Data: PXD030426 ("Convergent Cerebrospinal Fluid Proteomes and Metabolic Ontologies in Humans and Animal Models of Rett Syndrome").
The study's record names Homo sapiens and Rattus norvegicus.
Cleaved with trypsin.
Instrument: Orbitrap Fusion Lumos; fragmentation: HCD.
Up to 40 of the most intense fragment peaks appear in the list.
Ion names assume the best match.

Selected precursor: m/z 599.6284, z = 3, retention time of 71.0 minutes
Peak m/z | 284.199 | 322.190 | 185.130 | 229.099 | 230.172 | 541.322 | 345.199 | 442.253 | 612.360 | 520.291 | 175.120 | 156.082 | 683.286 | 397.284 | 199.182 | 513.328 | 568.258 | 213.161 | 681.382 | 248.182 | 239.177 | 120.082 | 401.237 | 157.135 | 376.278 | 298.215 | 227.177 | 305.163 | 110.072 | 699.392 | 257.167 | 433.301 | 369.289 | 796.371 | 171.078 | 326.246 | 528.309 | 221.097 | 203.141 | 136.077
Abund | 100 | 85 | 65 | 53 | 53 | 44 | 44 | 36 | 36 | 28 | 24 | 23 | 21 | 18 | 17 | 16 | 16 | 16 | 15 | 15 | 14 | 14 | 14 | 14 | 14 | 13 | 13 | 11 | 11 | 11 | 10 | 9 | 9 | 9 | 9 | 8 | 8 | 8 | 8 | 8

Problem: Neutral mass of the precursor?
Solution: Neutral mass = 3 × (m/z − 1.00728) = 1795.863 Da.

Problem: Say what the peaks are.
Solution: 175.120 y1 +R | 322.190 y2 +F | 568.258 y4 +MD | 683.286 y5 +D | 796.371 y6 +L | 345.199 b1 +[+229.1629]-D | 442.253 b2 +P | 541.322 b3 +V | 612.360 b4 +A | 699.392 b5 +S | 305.163 y2-17 | 681.382 b5-18 | 513.328 a3 | 120.082 Imm-F | 230.172 intact tag

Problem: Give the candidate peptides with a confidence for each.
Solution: [+229.1629]-DPVASTSNLDMDFR 0.99

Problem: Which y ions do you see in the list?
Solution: y1, y2, y4, y5 and y6.

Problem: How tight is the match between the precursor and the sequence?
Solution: The calculated value is m/z 599.6277, and the resulting error is +1.1 ppm.

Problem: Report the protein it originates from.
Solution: Phospholipid transfer protein (PLTP, P55058, Homo sapiens), residues 222 to 235.

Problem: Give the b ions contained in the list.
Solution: b1, b2, b3, b4 and b5.